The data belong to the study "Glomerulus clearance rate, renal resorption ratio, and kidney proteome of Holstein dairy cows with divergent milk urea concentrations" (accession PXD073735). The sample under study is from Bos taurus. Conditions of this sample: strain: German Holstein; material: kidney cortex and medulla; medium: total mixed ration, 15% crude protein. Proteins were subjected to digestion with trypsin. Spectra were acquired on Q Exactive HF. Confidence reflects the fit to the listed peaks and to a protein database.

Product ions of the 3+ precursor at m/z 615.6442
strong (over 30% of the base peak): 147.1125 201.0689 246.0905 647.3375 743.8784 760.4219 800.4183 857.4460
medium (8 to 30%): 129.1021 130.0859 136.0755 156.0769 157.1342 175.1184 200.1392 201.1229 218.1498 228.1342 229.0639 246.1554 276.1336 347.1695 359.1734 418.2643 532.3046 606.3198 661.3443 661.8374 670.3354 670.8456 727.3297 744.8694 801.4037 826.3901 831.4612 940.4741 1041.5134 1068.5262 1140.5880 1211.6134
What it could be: not identified
Precursor neutral mass: 1843.911 Da